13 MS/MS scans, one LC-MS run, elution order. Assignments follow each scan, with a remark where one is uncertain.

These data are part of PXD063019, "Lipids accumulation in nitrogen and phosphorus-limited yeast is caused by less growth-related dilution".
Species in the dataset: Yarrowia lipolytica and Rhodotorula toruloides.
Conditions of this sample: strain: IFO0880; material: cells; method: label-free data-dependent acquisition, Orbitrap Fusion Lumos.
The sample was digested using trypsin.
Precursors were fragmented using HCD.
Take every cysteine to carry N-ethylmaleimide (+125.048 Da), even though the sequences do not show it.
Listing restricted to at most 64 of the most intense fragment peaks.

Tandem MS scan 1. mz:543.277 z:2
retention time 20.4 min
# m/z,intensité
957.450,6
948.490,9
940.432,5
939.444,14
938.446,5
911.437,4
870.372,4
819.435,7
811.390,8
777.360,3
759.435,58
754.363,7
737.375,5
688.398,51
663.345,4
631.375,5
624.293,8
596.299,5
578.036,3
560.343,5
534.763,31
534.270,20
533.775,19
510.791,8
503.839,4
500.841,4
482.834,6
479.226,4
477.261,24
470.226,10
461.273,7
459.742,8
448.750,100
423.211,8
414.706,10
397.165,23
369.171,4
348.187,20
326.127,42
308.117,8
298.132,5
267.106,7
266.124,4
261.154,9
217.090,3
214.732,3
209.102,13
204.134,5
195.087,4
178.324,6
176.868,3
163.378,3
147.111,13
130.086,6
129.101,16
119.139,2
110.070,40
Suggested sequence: HERPAYGQK
Posterior probability: 0.99
Bonds covered: 6 of 8
Measured neutral mass: 1084.539 Da
Specificity: one end was not made by the enzyme
Matched peaks:
| m/z | ion |
|---|---|
| 110.070 | immonium H |
| 129.101 | y1-H2O |
| 130.086 | y1-NH3 |
| 147.111 | y1 |
| 267.106 | b2 |
| 369.171 | b6-NH3²⁺ |
| 423.211 | b3 |
| 470.226 | b8²⁺ |
| 534.270 | parent-H2O²⁺ |
| 534.763 | parent-NH3²⁺ |
| 663.345 | y6 |
| 754.363 | b6 |
| 811.390 | b7 |
| 939.444 | b8 |
| 948.490 | y8 |

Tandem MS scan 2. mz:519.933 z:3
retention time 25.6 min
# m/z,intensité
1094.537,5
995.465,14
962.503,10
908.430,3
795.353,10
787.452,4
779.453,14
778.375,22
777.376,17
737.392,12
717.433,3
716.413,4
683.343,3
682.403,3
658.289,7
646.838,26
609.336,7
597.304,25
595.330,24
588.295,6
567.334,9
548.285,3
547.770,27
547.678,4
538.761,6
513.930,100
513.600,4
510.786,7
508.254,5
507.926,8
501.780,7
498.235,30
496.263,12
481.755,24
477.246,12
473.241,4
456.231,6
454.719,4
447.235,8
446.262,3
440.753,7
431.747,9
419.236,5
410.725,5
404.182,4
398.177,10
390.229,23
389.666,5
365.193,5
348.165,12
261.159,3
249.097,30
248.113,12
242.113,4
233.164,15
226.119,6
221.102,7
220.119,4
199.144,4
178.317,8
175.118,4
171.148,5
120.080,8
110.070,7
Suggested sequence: QHVVVSLHTH(+15.99)NDR
Posterior probability: 0.70
Could also be: anything else - 0.30
Measured neutral mass: 1556.777 Da
Matched peaks:
| m/z | ion |
|---|---|
| 110.070 | immonium H |
| 171.148 | int(VV-CO) |
| 175.118 | y1 |
| 199.144 | int(VV) |
| 248.113 | b2-H2O |
| 249.097 | b2-NH3 |
| 348.165 | b3-NH3 |
| 365.193 | b3 |
| 389.666 | y6-NH3²⁺ |
| 398.177 | y6²⁺ |
| 447.235 | b4-NH3 |
| 454.719 | y7²⁺ |
| 477.246 | y12³⁺ |
| 498.235 | y8²⁺ |
| 513.930 | parent-H2O³⁺ |
| 538.761 | y9-H2O²⁺ |
| 547.770 | y9²⁺ |
| 588.295 | y10-H2O²⁺ |
| 597.304 | y10²⁺ |
| 646.838 | y11²⁺ |
| 658.289 | y5 |
| 683.343 | b12-H2O²⁺ |
| 795.353 | y6 |
| 908.430 | y7 |
| 995.465 | y8 |
| 1094.537 | y9 |

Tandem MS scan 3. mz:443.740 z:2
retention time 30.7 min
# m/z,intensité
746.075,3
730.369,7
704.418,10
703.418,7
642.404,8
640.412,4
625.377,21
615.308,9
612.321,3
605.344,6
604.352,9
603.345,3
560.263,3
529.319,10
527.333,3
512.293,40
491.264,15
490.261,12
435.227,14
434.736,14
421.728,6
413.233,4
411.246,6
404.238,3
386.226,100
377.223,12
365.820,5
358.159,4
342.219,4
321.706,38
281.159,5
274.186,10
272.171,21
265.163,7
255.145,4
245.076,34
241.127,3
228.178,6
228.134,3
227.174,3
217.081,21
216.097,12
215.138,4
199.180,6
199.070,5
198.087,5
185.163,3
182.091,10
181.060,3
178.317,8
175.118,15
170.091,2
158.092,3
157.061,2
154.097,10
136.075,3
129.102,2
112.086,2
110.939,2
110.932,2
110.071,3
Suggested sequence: DEITRPR
Posterior probability: 0.95
Bonds covered: 5 of 6
Measured neutral mass: 885.465 Da
Specificity: one end was not made by the enzyme
Matched peaks:
| m/z | ion |
|---|---|
| 112.086 | immonium R-NH3 |
| 158.092 | y1-NH3 |
| 175.118 | y1 |
| 215.138 | int(IT) |
| 217.081 | a2 |
| 245.076 | b2 |
| 255.145 | y2-NH3 |
| 265.163 | y4²⁺ |
| 272.171 | y2 |
| 321.706 | y5²⁺ |
| 358.159 | b3 |
| 377.223 | y6-H2O²⁺ |
| 386.226 | y6²⁺ |
| 411.246 | y3-NH3 |
| 434.736 | parent-H2O²⁺ |
| 435.227 | parent-NH3²⁺ |
| 512.293 | y4-NH3 |
| 529.319 | y4 |
| 615.308 | b5 |
| 625.377 | y5-NH3 |
| 642.404 | y5 |

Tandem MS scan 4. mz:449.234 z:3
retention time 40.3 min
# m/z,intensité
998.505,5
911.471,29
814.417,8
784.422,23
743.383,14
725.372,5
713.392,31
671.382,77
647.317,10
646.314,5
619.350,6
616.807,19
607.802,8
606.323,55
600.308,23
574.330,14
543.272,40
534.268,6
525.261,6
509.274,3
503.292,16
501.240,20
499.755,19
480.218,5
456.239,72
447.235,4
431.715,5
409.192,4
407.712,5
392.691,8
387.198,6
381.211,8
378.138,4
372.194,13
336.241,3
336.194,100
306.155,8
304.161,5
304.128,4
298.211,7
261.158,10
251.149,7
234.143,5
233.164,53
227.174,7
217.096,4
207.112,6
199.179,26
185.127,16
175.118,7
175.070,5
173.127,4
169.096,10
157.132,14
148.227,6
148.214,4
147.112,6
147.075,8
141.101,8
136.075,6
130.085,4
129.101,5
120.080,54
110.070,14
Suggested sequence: LFSSPAHPQFSK
Posterior probability: 0.99
Bonds covered: 11 of 11
Measured neutral mass: 1344.680 Da
Specificity: one end was not made by the enzyme
Matched peaks:
| m/z | ion |
|---|---|
| 110.070 | immonium H |
| 120.080 | immonium F |
| 129.101 | y1-H2O |
| 130.085 | y1-NH3 |
| 141.101 | int(PA-CO) |
| 147.075 | int(SS-CO) |
| 147.112 | y1 |
| 169.096 | int(PA) |
| 175.070 | int(SS) |
| 233.164 | a2 |
| 234.143 | y2 |
| 261.158 | b2 |
| 306.155 | int(PAH) |
| 372.194 | y6²⁺ |
| 381.211 | y3 |
| 407.712 | y7²⁺ |
| 447.235 | y8-H2O²⁺ |
| 456.239 | y8²⁺ |
| 499.755 | y9²⁺ |
| 509.274 | y4 |
| 534.268 | y10-H2O²⁺ |
| 543.272 | y10²⁺ |
| 606.323 | y5 |
| 607.802 | y11-H2O²⁺ |
| 616.807 | y11²⁺ |
| 725.372 | y6-H2O |
| 743.383 | y6 |
| 814.417 | y7 |
| 911.471 | y8 |
| 998.505 | y9 |

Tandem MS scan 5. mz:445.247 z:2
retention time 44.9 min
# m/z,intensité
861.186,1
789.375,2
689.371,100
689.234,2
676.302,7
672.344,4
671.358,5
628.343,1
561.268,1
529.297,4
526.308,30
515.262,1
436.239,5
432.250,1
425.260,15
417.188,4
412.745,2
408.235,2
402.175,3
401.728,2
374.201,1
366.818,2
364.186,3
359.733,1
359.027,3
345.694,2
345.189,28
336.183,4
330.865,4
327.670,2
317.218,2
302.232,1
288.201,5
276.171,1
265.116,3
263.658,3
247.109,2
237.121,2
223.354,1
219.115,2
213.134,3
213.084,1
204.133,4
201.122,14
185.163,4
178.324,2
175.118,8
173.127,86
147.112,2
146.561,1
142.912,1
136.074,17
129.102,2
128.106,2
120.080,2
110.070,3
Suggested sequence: SIYTHLR
Posterior probability: 0.99
Bonds covered: 6 of 6
Protein: Kynurenine 3-monooxygenase (FGENESH: predicted gene_1.803, A0A0K3C8J6)
Position in protein: 410-416
Measured neutral mass: 888.479 Da
Specificity: one end was not made by the enzyme
Matched peaks:
| m/z | ion |
|---|---|
| 110.070 | immonium H |
| 136.074 | immonium Y |
| 173.127 | a2 |
| 175.118 | y1 |
| 201.122 | b2 |
| 237.121 | int(YT-CO) |
| 247.109 | int(YT-H2O) |
| 263.658 | y4²⁺ |
| 265.116 | int(YT) |
| 288.201 | y2 |
| 336.183 | y5-H2O²⁺ |
| 345.189 | y5²⁺ |
| 364.186 | b3 |
| 401.728 | y6²⁺ |
| 402.175 | int(YTH) |
| 408.235 | y3-NH3 |
| 425.260 | y3 |
| 436.239 | parent-H2O²⁺ |
| 515.262 | int(IYTH) |
| 526.308 | y4 |
| 671.358 | y5-H2O |
| 672.344 | y5-NH3 |
| 689.371 | y5 |

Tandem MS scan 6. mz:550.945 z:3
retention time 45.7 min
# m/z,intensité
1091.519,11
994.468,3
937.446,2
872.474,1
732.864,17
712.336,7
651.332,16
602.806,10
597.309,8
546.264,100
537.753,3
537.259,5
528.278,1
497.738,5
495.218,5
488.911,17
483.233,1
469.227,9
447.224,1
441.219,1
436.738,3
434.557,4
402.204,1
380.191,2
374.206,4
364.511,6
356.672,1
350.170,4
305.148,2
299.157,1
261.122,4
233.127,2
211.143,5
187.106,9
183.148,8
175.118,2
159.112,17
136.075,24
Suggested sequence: SVYPLPGPQN(+0.98)GVHER
Posterior probability: 0.99
Bonds covered: 10 of 14
Protein: BY PROTMAP: gi|472585391|gb|EMS22945.1| cyclin-dependent protein kinase [Rhodosporidium toruloides NP11] gi|647399498|emb|CDR44325.1| RHTO0S09e02630g1_1 [Rhodosporidium toruloides] (FGENESH: predicted gene_11.236, A0A0K3CJM9)
Position in protein: 464-478
Measured neutral mass: 1649.813 Da
Matched peaks:
| m/z | ion |
|---|---|
| 136.075 | immonium Y |
| 159.112 | a2 |
| 175.118 | y1 |
| 183.148 | int(PL-CO) |
| 187.106 | b2 |
| 211.143 | int(PL) |
| 233.127 | int(YP-CO) |
| 261.122 | int(YP) |
| 299.157 | y5²⁺ |
| 350.170 | b3 |
| 356.672 | y6²⁺ |
| 374.206 | int(YPL) |
| 380.191 | int(PGPQ) |
| 434.557 | y12³⁺ |
| 441.219 | y3 |
| 447.224 | b4 |
| 469.227 | y8²⁺ |
| 488.911 | y13³⁺ |
| 495.218 | int(PGPQN(+0.98)) |
| 497.738 | y9²⁺ |
| 537.259 | y10-H2O²⁺ |
| 537.753 | y10-NH3²⁺ |
| 546.264 | y10²⁺ |
| 597.309 | y5 |
| 602.806 | y11²⁺ |
| 651.332 | y12²⁺ |
| 712.336 | y6 |
| 732.864 | y13²⁺ |
| 937.446 | y8 |
| 994.468 | y9 |
| 1091.519 | y10 |

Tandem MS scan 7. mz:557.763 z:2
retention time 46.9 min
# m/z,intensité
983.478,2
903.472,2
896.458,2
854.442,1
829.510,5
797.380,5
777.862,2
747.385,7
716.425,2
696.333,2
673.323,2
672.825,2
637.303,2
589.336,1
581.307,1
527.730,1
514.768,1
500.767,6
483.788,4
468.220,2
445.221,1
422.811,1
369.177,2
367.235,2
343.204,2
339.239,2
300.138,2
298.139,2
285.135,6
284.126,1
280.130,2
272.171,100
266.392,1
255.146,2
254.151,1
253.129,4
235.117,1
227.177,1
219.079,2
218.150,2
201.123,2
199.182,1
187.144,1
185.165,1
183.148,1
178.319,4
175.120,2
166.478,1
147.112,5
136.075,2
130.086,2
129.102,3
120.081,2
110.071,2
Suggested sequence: MSVTDLSGAPH
Posterior probability: 0.90
Bonds covered: 7 of 10
Measured neutral mass: 1113.511 Da
Specificity: one end was not made by the enzyme
Matched peaks:
| m/z | ion |
|---|---|
| 110.071 | immonium H |
| 219.079 | b2 |
| 253.129 | y2 |
| 300.138 | b3-H2O |
| 468.220 | y5 |
| 581.307 | y6 |
| 696.333 | y7 |
| 797.380 | y8 |
| 896.458 | y9 |
| 983.478 | y10 |

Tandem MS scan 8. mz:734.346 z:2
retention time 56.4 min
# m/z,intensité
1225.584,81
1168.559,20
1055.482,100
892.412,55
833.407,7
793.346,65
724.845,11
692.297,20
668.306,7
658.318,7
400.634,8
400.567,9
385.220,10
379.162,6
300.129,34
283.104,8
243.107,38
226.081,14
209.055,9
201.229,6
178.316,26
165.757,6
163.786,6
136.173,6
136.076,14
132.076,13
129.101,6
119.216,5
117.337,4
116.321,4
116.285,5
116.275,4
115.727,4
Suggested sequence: NQGLYVTFED(-18.01)GSR
Posterior probability: 0.35
Could also be: NQGLYVTFEDGS(-18.01)R - 0.25; NQGLYVTFE(-18.01)DGSR - 0.25
The site of the modification is ambiguous.
Measured neutral mass: 1466.677 Da
Matched peaks (top candidate):
| m/z | ion |
|---|---|
| 136.076 | immonium Y |
| 226.081 | b2-NH3 |
| 243.107 | b2 |
| 283.104 | b3-NH3 |
| 300.129 | b3 |
| 658.318 | b6-NH3 |
| 692.297 | y6 |
| 793.346 | y7 |
| 892.412 | y8 |
| 1055.482 | y9 |
| 1168.559 | y10 |
| 1225.584 | y11 |

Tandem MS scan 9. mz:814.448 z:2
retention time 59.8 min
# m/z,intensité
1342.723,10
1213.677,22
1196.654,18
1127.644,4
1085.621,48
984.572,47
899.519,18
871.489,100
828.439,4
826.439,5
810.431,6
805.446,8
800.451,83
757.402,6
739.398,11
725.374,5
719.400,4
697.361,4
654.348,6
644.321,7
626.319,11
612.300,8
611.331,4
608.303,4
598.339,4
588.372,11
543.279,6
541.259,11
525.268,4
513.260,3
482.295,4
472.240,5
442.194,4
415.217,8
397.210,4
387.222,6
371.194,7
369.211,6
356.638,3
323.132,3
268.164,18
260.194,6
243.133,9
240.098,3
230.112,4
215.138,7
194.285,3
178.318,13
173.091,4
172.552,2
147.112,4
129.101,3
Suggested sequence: ATLEQTIAPDTQVIK
Posterior probability: 0.99
Bonds covered: 10 of 14
Measured neutral mass: 1626.881 Da
Specificity: one end was not made by the enzyme
Matched peaks:
| m/z | ion |
|---|---|
| 129.101 | y1-H2O |
| 147.112 | y1 |
| 173.091 | b2 |
| 215.138 | int(TL) |
| 230.112 | int(QT) |
| 243.133 | int(LE) |
| 260.194 | y2 |
| 268.164 | b3-H2O |
| 371.194 | int(LEQ) |
| 387.222 | a4 |
| 397.210 | b4-H2O |
| 415.217 | b4 |
| 442.194 | int(PDTQ) |
| 472.240 | int(TLEQ) |
| 525.268 | b5-H2O |
| 541.259 | int(PDTQV) |
| 543.279 | b5 |
| 588.372 | y5 |
| 598.339 | y11-H2O²⁺ |
| 626.319 | b6-H2O |
| 644.321 | b6 |
| 654.348 | int(PDTQVI) |
| 719.400 | y13-H2O²⁺ |
| 739.398 | b7-H2O |
| 757.402 | b7 |
| 800.451 | y7 |
| 805.446 | parent-H2O²⁺ |
| 810.431 | b8-H2O |
| 828.439 | b8 |
| 871.489 | y8 |
| 984.572 | y9 |
| 1085.621 | y10 |
| 1196.654 | y11-NH3 |
| 1213.677 | y11 |
| 1342.723 | y12 |

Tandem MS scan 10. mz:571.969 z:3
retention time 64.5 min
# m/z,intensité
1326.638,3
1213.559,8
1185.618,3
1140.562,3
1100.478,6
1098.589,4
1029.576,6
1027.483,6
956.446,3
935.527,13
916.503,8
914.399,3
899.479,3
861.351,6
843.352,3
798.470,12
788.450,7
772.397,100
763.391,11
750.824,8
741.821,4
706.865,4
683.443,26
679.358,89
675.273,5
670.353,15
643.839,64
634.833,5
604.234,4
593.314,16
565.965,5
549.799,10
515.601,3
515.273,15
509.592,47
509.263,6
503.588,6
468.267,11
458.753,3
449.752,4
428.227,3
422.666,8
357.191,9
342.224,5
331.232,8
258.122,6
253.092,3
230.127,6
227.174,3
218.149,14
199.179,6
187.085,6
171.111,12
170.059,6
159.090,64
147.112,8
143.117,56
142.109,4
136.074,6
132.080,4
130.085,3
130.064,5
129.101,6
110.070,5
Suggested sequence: GLWATSYHDPAAIIAK
Posterior probability: 0.99
Bonds covered: 11 of 15
Measured neutral mass: 1712.885 Da
Specificity: one end was not made by the enzyme
Matched peaks:
| m/z | ion |
|---|---|
| 110.070 | immonium H |
| 129.101 | y1-H2O |
| 130.085 | y1-NH3 |
| 136.074 | immonium Y |
| 143.117 | a2 |
| 147.112 | y1 |
| 159.090 | immonium W |
| 171.111 | b2 |
| 199.179 | int(II-CO) |
| 218.149 | y2 |
| 227.174 | int(II) |
| 230.127 | int(WA-CO) |
| 253.092 | int(HD) |
| 258.122 | int(WA) |
| 331.232 | y3 |
| 342.224 | y7²⁺ |
| 357.191 | b3 |
| 428.227 | b4 |
| 468.267 | y9²⁺ |
| 549.799 | y10²⁺ |
| 565.965 | parent-H2O³⁺ |
| 593.314 | y11²⁺ |
| 634.833 | y12-H2O²⁺ |
| 643.839 | y12²⁺ |
| 670.353 | y13-H2O²⁺ |
| 679.358 | y13²⁺ |
| 683.443 | y7 |
| 763.391 | y14-H2O²⁺ |
| 772.397 | y14²⁺ |
| 798.470 | y8 |
| 935.527 | y9 |
| 1098.589 | y10 |
| 1185.618 | y11 |

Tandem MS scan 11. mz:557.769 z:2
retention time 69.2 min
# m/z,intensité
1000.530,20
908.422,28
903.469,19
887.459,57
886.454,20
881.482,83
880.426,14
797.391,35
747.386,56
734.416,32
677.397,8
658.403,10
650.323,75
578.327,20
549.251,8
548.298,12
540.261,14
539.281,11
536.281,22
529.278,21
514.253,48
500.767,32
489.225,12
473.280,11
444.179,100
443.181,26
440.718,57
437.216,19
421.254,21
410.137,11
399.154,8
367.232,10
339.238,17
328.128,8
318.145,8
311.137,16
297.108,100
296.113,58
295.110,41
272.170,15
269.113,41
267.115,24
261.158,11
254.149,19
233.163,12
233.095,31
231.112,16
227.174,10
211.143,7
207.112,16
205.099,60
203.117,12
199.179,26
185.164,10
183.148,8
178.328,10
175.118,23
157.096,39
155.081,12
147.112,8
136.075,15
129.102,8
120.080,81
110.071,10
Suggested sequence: SFT(-18.01)FNDFVR
Posterior probability: 0.90
Bonds covered: 7 of 8
Measured neutral mass: 1113.523 Da
Matched peaks:
| m/z | ion |
|---|---|
| 120.080 | immonium F |
| 175.118 | y1 |
| 207.112 | a2 |
| 318.145 | b3 |
| 421.254 | y3 |
| 440.718 | y7²⁺ |
| 514.253 | y8²⁺ |
| 536.281 | y4 |
| 549.251 | parent-NH3²⁺ |
| 650.323 | y5 |
| 797.391 | y6 |
| 880.426 | y7 |

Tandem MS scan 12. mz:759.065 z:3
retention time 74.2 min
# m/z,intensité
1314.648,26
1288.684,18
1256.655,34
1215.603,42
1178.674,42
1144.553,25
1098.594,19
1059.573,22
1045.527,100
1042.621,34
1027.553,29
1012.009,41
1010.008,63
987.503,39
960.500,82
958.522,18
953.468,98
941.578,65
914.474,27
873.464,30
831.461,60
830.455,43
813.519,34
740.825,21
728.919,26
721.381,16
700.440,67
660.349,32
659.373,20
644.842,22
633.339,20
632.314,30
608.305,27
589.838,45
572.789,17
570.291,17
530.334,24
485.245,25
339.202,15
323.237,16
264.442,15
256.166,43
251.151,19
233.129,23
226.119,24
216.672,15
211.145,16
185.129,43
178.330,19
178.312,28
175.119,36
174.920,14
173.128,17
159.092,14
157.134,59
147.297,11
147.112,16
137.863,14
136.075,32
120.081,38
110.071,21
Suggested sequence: ALALYERDPDAVEATEELLR as its M+1 isotope
Posterior probability: 0.90
Bonds covered: 10 of 19
Measured neutral mass: 2274.173 Da (M+1 peak)
Matched peaks:
| m/z | ion |
|---|---|
| 136.075 | immonium Y |
| 157.134 | a2 |
| 175.119 | y1 |
| 185.129 | b2 |
| 256.166 | b3 |
| 530.334 | y4 |
| 572.789 | b10²⁺ |
| 608.305 | b11²⁺ |
| 659.373 | y5 |
| 831.461 | y7 |
| 914.474 | b8-H2O |
| 953.468 | y16²⁺ |
| 960.500 | y8 |
| 1010.008 | y17²⁺ |
| 1045.527 | y18²⁺ |
| 1059.573 | y9 |
| 1144.553 | b10 |
| 1215.603 | b11 |

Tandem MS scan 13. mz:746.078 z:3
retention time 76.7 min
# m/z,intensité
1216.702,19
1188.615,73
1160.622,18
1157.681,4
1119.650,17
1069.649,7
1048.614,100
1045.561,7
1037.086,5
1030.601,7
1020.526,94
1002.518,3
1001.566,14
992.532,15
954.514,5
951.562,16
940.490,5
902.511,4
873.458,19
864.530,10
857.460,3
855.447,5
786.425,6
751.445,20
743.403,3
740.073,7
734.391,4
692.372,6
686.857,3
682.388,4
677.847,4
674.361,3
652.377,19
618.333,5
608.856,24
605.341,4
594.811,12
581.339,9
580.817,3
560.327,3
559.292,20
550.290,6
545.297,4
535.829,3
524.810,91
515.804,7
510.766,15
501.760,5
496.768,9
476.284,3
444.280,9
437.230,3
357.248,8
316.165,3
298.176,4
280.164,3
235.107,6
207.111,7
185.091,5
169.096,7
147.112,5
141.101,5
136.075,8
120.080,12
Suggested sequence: YANIRPASFPAPSLVAHSPLK
Posterior probability: 0.99
Bonds covered: 16 of 20
Measured neutral mass: 2235.212 Da
Specificity: one end was not made by the enzyme
Matched peaks:
| m/z | ion |
|---|---|
| 120.080 | immonium F |
| 136.075 | immonium Y |
| 141.101 | int(PA-CO) |
| 147.112 | y1 |
| 169.096 | int(PA) |
| 185.091 | int(PS) |
| 207.111 | a2 |
| 235.107 | b2 |
| 280.164 | int(PSL-H2O) |
| 298.176 | int(PSL) |
| 316.165 | int(FPA) |
| 357.248 | y3 |
| 437.230 | b8²⁺ |
| 444.280 | y4 |
| 476.284 | y9²⁺ |
| 501.760 | b9-H2O²⁺ |
| 510.766 | b9²⁺ |
| 515.804 | y10-H2O²⁺ |
| 524.810 | y10²⁺ |
| 550.290 | b10-H2O²⁺ |
| 559.292 | b10²⁺ |
| 560.327 | y11²⁺ |
| 581.339 | y5 |
| 594.811 | b11²⁺ |
| 605.341 | int(PSLVAH) |
| 608.856 | y12²⁺ |
| 618.333 | b5 |
| 652.377 | y6 |
| 677.847 | b13-H2O²⁺ |
| 682.388 | y13²⁺ |
| 686.857 | b13²⁺ |
| 734.391 | b14-H2O²⁺ |
| 740.073 | parent-H2O³⁺ |
| 751.445 | y7 |
| 786.425 | b7 |
| 855.447 | b8-H2O |
| 864.530 | y8 |
| 873.458 | b8 |
| 940.490 | b18²⁺ |
| 951.562 | y9 |
| 992.532 | a9 |
| 1001.566 | y19²⁺ |
| 1002.518 | b9-H2O |
| 1020.526 | b9 |
| 1030.601 | y10-H2O |
| 1037.086 | y20²⁺ |
| 1045.561 | b20²⁺ |
| 1048.614 | y10 |
| 1119.650 | y11 |
| 1160.622 | a11 |
| 1188.615 | b11 |
| 1216.702 | y12 |